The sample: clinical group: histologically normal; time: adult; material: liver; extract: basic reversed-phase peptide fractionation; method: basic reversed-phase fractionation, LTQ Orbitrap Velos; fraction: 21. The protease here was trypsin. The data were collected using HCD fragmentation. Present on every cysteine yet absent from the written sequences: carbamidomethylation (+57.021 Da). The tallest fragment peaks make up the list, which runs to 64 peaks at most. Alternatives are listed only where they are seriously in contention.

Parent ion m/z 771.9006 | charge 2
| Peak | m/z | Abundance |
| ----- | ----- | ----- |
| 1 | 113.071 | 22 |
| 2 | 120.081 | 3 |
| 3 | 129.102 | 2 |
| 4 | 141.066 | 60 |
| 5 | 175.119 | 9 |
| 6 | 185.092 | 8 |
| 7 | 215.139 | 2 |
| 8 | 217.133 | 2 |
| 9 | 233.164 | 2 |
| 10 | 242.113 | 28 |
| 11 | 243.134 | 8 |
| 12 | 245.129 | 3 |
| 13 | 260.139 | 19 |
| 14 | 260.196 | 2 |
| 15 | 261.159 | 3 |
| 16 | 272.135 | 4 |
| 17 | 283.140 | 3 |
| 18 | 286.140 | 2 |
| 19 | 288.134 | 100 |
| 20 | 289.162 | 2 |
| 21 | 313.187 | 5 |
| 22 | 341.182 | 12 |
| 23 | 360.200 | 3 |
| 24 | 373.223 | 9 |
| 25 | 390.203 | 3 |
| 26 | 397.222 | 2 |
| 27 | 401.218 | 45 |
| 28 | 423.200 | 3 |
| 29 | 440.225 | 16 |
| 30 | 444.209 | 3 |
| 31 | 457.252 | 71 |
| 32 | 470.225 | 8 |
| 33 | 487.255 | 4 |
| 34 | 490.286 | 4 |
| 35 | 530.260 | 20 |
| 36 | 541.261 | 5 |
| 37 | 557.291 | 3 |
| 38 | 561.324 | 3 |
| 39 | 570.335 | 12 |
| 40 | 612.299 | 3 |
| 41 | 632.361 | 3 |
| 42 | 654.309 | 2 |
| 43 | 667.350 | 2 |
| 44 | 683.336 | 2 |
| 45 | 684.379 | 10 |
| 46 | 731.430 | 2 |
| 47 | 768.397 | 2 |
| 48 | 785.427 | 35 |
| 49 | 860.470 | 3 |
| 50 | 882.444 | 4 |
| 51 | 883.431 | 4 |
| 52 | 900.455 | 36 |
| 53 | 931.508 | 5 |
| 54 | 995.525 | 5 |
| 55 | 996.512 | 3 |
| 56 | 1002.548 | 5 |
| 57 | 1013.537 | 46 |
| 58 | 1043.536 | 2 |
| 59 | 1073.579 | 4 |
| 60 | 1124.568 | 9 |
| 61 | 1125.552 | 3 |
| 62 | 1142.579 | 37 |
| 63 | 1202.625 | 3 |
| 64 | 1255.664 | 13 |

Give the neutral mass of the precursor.
Using (m/z − 1.00728) × 2, the mass is 1541.787 Da.

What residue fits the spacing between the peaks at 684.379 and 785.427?
gap=101.048; residue=threonine (T); residue mass=101.048

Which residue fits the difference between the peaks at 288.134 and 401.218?
Spacing 113.084 -> leucine or isoleucine (L/I), residue mass 113.084.

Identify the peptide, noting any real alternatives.
(carb)-PFLELDTNLPANR (confidence 99%)

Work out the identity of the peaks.
a1+	113.071
immonium F	120.081
b1+	141.066
y1+	175.119
int LE-CO	215.139
int FL-CO	233.164
int LE	243.134
a2+	260.139
int FL	261.159
y2-NH3+	272.135
int PAN	283.140
b2+	288.134
y2+	289.162
y3+	360.200
a3+	373.223
int FLE	390.203
b3+	401.218
y4-NH3+	440.225
int LDTN	444.209
y4+	457.252
b4+	530.260
y5+	570.335
y6-NH3+	667.350
y6+	684.379
y7-NH3+	768.397
y7+	785.427
y8-H2O+	882.444
y8-NH3+	883.431
y8+	900.455
y9-H2O+	995.525
y9-NH3+	996.512
y9+	1013.537
y10-H2O+	1124.568
y10-NH3+	1125.552
y10+	1142.579
y11+	1255.664

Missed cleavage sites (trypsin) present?
None were missed.

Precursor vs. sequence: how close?
Using the theoretical m/z of 771.8992, one obtains an error of +1.8 ppm.